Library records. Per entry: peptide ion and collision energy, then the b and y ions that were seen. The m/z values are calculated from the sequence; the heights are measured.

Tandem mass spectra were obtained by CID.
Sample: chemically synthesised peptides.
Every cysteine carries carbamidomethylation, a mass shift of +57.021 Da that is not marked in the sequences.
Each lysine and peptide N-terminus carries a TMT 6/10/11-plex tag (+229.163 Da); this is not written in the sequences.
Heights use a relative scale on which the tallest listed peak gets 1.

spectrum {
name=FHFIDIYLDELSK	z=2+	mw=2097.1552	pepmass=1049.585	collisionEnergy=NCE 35
m/z | Int. | annotation
----- | ----- | -----
376.28 | 0.280 | y1
377.24 | 0.320 | b1
463.31 | 0.170 | y2
514.30 | 0.260 | b2
576.39 | 0.180 | y3
605.35 | 0.010 | y8++
661.37 | 0.330 | b3
662.86 | 0.290 | y9++
697.37 | 0.010 | b9++
705.43 | 0.650 | y4
761.89 | 0.030 | b10++
774.45 | 0.210 | b4
792.94 | 0.040 | y11++
818.43 | 0.030 | b11++
820.46 | 0.250 | y5
861.95 | 0.430 | b12++
889.48 | 1.000 | b5
933.55 | 0.230 | y6
1002.56 | 0.270 | b6
1096.61 | 0.440 | y7
1165.62 | 0.130 | b7
1209.69 | 0.570 | y8
1278.71 | 0.060 | b8
1324.72 | 0.280 | y9
1393.74 | 0.230 | b9
1437.80 | 0.180 | y10
1522.78 | 0.020 | b10
1584.87 | 0.090 | y11
1635.86 | 0.020 | b11
1721.93 | 0.040 | y12
1722.89 | 0.290 | b12
}

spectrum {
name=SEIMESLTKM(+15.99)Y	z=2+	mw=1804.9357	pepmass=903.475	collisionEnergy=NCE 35
m/z | Int. | annotation
----- | ----- | -----
317.20 | 0.050 | b1
329.12 | 0.025 | y2
446.24 | 0.250 | b2
558.79 | 0.012 | y7++
559.33 | 0.225 | b3
680.86 | 0.012 | y9++
686.37 | 0.050 | y3
690.37 | 0.188 | b4
739.42 | 1.000 | b9++
745.38 | 0.012 | y10++
787.42 | 0.137 | y4
812.94 | 0.675 | b10++
819.41 | 0.387 | b5
906.44 | 0.062 | b6
987.54 | 0.213 | y6
1019.53 | 0.137 | b7
1116.58 | 0.100 | y7
1120.58 | 0.137 | b8
1247.62 | 0.200 | y8
1360.71 | 0.088 | y9
1477.83 | 0.025 | b9
1489.75 | 0.038 | y10
}

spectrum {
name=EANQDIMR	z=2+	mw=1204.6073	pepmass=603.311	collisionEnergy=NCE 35
m/z | Int. | annotation
----- | ----- | -----
175.12 | 0.040 | y1
306.16 | 0.010 | y2
331.67 | 0.050 | y5++
359.21 | 0.110 | b1
419.24 | 0.730 | y3
430.25 | 0.060 | b2
534.27 | 0.030 | y4
544.29 | 0.070 | b3
662.33 | 0.020 | y5
672.35 | 0.060 | b4
776.37 | 0.040 | y6
787.38 | 1.000 | b5
847.41 | 0.160 | y7
900.46 | 0.190 | b6
1031.50 | 0.150 | b7
}